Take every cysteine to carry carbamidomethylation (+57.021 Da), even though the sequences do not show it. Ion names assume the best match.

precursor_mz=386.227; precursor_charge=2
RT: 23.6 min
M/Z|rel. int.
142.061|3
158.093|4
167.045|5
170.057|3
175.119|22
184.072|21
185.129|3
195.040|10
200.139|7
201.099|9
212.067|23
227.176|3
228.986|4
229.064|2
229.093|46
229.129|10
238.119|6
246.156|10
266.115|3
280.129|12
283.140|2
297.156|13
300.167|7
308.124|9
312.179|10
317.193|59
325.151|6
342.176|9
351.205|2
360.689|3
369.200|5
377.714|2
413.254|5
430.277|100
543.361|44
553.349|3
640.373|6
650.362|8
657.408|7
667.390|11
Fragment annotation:
| m/z | ion |
|---|---|
| 175.119 | y1 |
| 246.156 | y2 |
| 317.193 | y3 |
| 430.277 | y4 |
| 543.361 | y5 |
| 657.408 | y6 |
| 229.093 | b2 |
| 342.176 | b3 |
| 158.093 | y1-NH3 |
| 229.129 | y2-NH3 |
| 300.167 | y3-NH3 |
| 413.254 | y4-NH3 |
| 640.373 | y6-NH3 |
| 212.067 | b2-NH3 |
| 325.151 | b3-NH3 |
| 201.099 | a2 |
| 377.714 | p-NH3^2+ |
| 185.129 | int. LA |
| 227.176 | int. IL |
Possible sequences:
1. NNILAAR 99%
Mods: none
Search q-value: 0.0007

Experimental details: Experimental condition: organism: Metallosphaera javensis and Candidatus Micrarchaeota ARM-1; material: whole cells; treatment: co-culture with symbiont ARM-1. Proteolysis: trypsin. Instrument: Orbitrap Exploris 480; fragmentation: HCD.